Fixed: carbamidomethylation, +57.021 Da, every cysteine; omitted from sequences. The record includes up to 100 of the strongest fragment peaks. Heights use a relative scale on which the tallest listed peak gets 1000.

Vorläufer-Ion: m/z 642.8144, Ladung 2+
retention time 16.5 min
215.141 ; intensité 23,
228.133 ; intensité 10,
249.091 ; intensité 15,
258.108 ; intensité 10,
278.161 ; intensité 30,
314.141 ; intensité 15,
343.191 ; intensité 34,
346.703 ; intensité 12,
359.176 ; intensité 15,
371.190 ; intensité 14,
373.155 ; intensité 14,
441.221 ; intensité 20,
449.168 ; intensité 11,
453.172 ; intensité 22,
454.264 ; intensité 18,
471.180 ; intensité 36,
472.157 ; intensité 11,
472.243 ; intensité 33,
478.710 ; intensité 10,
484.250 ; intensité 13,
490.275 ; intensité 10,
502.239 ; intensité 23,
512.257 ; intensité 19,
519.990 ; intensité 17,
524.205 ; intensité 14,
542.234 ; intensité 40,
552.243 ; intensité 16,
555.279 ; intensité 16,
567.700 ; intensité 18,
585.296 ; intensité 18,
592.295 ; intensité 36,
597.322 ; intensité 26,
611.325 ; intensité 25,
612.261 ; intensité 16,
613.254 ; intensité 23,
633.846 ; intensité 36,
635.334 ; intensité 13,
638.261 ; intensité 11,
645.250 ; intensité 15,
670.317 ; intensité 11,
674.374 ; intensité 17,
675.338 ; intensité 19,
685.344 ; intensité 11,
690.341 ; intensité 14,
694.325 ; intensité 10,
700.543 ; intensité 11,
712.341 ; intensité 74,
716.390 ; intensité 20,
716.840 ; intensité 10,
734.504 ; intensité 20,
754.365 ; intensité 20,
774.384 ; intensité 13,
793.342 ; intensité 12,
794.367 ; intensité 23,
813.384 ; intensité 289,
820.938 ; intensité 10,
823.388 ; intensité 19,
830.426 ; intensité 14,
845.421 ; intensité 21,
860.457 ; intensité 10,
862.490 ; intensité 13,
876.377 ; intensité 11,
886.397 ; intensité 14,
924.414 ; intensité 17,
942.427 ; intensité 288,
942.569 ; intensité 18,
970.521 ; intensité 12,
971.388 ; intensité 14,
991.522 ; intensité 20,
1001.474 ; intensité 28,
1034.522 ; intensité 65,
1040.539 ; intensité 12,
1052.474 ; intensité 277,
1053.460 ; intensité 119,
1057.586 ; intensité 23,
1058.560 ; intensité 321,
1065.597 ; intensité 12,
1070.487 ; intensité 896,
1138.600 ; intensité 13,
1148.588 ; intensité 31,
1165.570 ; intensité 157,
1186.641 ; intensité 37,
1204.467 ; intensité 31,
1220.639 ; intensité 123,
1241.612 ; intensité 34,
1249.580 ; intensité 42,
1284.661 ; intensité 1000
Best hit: TIQETEAAYMK
Estimated confidence: 99%
Modified residues: none
Chemical formula: C55H89N13O20S
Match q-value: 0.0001
Order not fixed by the main ion series: E6-A7, Y9-K11
Annotated peaks:
215.14 → b2
258.11 → internal-QE
441.22 → y3
472.24 → b4
512.26 → y4
555.28 → b5-H2O
592.30 → y10²⁺
694.33 → y6-H2O
712.34 → y6
813.38 → y7
924.41 → y8-H2O
942.43 → y8
1052.47 → y9-H2O
1053.46 → y9-NH3
1070.49 → y9
1165.57 → y10-H2O

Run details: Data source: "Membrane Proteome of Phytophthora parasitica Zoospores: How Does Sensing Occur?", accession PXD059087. Source species: Phytophthora nicotianae. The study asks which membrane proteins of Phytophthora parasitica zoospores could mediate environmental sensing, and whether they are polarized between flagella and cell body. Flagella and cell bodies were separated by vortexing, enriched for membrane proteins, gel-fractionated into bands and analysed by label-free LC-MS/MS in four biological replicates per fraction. Sample conditions: material: zoospore flagella membrane fraction; time: zoospore stage; medium: V8 liquid medium, then 2% water agar for 7 days, zoospores released in water; extract: membrane-enriched (Mem-PER), SDS-PAGE gel band in-gel tryptic digest. The sample was digested using trypsin. The data come from timsTOF Pro.